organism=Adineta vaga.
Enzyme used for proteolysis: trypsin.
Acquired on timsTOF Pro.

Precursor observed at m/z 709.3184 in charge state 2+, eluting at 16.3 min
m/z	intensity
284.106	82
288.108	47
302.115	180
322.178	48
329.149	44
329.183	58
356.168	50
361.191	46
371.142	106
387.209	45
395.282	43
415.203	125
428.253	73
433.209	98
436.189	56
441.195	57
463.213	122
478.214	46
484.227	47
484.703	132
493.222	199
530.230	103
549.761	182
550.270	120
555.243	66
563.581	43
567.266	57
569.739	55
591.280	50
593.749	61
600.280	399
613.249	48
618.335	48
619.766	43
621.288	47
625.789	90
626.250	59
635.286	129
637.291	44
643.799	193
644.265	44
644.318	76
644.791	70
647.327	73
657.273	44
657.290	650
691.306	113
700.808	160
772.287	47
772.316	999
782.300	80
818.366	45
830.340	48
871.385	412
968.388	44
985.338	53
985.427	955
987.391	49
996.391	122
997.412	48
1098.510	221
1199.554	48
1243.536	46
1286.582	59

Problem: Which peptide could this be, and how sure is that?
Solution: MSTINVDGHQC(+57.02)R (firm, 99%)

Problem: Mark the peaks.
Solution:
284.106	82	none
288.108	47	none
302.115	180	b3-H2O
322.178	48	none
329.149	44	none
329.183	58	int TIN
356.168	50	none
361.191	46	none
371.142	106	none
387.209	45	none
395.282	43	none
415.203	125	b4-H2O
428.253	73	int TINV
433.209	98	b4
436.189	56	y7^2
441.195	57	none
463.213	122	y3
478.214	46	b9^2
484.227	47	none
484.703	132	y8-NH3^2
493.222	199	y8^2
530.230	103	b5-NH3
549.761	182	y9^2
550.270	120	none
555.243	66	none
563.581	43	none
567.266	57	none
569.739	55	none
591.280	50	y10-H2O^2
593.749	61	none
600.280	399	y10^2
613.249	48	b11-H2O^2
618.335	48	none
619.766	43	none
621.288	47	none
625.789	90	none
626.250	59	none
635.286	129	y11-NH3^2
637.291	44	none
643.799	193	y11^2
644.265	44	none
644.318	76	none
644.791	70	none
647.327	73	none
657.273	44	none
657.290	650	y5
691.306	113	none
700.808	160	p-NH3^2
772.287	47	none
772.316	999	y6
782.300	80	none
818.366	45	b8
830.340	48	none
871.385	412	y7
968.388	44	y8-NH3
985.338	53	none
985.427	955	y8
987.391	49	none
996.391	122	none
997.412	48	none
1098.510	221	y9
1199.554	48	y10
1243.536	46	b11
1286.582	59	y11

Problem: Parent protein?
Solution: Uncharacterized protein (EDS130_LOCUS22646, A0A814SSA7, Adineta ricciae), residues 277 to 288 (other genes whose proteins hold it: 6).

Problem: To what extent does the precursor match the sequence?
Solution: From the calculated m/z, 709.3192, an error of -1.1 ppm follows.